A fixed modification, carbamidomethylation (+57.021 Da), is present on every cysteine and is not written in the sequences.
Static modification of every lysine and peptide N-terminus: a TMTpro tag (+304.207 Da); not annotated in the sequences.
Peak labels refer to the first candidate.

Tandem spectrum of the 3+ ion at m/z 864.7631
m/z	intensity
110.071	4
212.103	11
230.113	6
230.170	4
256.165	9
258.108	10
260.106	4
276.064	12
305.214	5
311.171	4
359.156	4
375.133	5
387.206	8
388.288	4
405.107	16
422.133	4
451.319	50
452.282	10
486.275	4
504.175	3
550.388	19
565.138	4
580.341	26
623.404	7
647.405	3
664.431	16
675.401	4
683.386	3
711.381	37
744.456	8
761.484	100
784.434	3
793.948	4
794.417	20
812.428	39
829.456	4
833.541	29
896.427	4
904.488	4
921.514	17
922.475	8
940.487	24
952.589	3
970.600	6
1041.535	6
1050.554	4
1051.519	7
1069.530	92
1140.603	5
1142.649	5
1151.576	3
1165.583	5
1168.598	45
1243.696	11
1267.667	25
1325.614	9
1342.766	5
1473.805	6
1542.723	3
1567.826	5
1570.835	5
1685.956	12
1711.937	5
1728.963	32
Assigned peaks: y1 451.319; y2 550.388; y3 664.431; y4 761.484; y5 921.514; y6 1050.554; y7 1165.583; y8 1325.614; b1 452.282; b2 580.341; b3 711.381; b4 812.428; b5 940.487; b6 1069.530; b7 1168.598; b8 1267.667; b10 1542.723; y3-NH3 647.405; y4-NH3 744.456; y5-NH3 904.488; b4-H2O 794.417; b5-H2O 922.475; b6-H2O 1051.519; b7-NH3 1151.576; a3 683.386; a4 784.434; a6 1041.535; a7 1140.603; int(PN) 212.103; int(TQ) 230.113; int(QE) 258.108; int(QM) 260.106; int(CD) 276.064; int(PNV) 311.171; int(TQE) 359.156; int(VCD) 375.133; int(CDE) 405.107; int(VCDE) 504.175; int(CDEC) 565.138; tag ion 305.214
Call: FQMTQEVVCDECPNVK
Conf.: very strong, 99%
Mods: only the fixed ones | Molecular formula: C98[13C]14H180N24[15N]4O35S3 | Precursor error: -0.2 ppm | Explained intensity: 79% | Neutral mass: 2591.267 Da

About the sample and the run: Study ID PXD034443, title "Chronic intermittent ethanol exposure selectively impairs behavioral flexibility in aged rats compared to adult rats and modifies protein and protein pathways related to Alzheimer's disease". Origin (species): Rattus norvegicus. Conditions of this sample: material: hippocampus; time: aged (70 weeks old at start); tmt mix: ethanol gavage and water gavage rats; fraction: 24. Protease: trypsin. Measured on Q Exactive HF.